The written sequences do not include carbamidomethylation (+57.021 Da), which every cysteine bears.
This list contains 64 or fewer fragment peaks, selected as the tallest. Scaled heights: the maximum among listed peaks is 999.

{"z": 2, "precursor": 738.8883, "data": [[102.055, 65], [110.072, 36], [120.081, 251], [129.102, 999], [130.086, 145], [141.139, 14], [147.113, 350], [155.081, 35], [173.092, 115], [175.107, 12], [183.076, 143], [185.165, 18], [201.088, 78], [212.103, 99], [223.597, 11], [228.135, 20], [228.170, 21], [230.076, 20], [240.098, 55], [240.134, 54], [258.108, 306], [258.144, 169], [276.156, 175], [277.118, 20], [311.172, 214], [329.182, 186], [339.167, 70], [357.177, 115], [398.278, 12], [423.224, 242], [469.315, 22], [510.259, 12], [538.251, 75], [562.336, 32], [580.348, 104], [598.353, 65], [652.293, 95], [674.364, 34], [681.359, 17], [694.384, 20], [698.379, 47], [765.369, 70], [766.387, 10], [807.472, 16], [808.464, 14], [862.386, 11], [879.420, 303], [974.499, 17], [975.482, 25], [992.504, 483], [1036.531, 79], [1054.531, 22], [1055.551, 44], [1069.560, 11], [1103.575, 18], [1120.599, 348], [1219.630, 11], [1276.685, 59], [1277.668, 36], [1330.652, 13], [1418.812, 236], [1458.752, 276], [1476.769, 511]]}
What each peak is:
m/z 147.113: y1
m/z 276.156: y2
m/z 423.224: y3
m/z 538.251: y4
m/z 652.293: y5
m/z 765.369: y6
m/z 879.420: y7
m/z 992.504: y8
m/z 1120.599: y9
m/z 1276.685: y11
m/z 674.364: y12²⁺
m/z 201.088: b2
m/z 258.108: b3
m/z 357.177: b4
m/z 598.353: b6
m/z 1330.652: b12
m/z 129.102: y1-H2O
m/z 130.086: y1-NH3
m/z 258.144: y2-H2O
m/z 862.386: y7-NH3
m/z 974.499: y8-H2O
m/z 975.482: y8-NH3
m/z 1103.575: y9-NH3
m/z 183.076: b2-H2O
m/z 240.098: b3-H2O
m/z 339.167: b4-H2O
m/z 580.348: b6-H2O
m/z 694.384: b7-H2O
m/z 807.472: b8-H2O
m/z 808.464: b8-NH3
m/z 1036.531: b10-H2O
m/z 102.055: a1
m/z 173.092: a2
m/z 329.182: a4
m/z 1476.769: precursor
m/z 228.135: int(LN)
m/z 228.170: int(VK)
m/z 230.076: int(ND)
m/z 277.118: int(FE)
m/z 398.278: int(GVKL)
m/z 469.315: int(KLNL)
m/z 120.081: immonium F
Peptide: EAGVKLNLNDFEK
Reliability: very strong
Modified residues: none
Molecular formula: C65H105N17O22
Monoisotopic mass: 1475.7620 Da
Mass error: +0.0 ppm
Explained intensity: 83%
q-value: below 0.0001
From protein: Dihydroxy-acid dehydratase (ilvD, A0A060HN71)
Residues: 282-294
Order taken from the database: none

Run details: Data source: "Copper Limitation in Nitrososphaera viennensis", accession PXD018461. Taxonomy: Nitrososphaera viennensis EN76. The sample: strain: EN76; material: cells; treatment: copper limitation (TETA chelator); time: 13 days; extract: TRIzol protein extract. Protein cleavage by trypsin. Note that the instrument was Q Exactive Plus. Peaks come from MaxQuant's processed lists, in which most multiply charged fragments are given as 1+.